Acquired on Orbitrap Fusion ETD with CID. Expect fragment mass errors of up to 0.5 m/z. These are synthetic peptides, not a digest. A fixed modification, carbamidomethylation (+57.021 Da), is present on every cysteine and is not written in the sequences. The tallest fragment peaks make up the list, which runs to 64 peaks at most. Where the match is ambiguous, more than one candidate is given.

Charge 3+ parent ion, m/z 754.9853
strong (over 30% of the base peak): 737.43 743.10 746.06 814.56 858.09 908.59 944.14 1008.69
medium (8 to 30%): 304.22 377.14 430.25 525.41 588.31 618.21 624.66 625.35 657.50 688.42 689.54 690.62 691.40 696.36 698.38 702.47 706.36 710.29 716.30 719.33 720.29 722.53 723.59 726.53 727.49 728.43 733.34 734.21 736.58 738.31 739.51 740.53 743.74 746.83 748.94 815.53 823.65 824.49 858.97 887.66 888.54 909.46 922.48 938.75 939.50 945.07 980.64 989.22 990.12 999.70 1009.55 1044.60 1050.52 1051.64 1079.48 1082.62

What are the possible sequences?
CSEATSGQELADLESEHDER (confidence 0.99)

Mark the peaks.
y16++ = 908.59, y17++ = 944.14, y18++ = 1008.69, y15++ = 858.09, b14-H2O++ = 737.43, b14++ = 746.06, y14++ = 814.56, b18++ = 980.64, b12++ = 625.35, y11++ = 657.50, b3 = 377.14, b6-H2O = 618.21, y2 = 304.22

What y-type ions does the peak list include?
y2, y11, y14, y15, y16, y17 and y18.

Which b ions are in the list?
b3, b12, b14 and b18.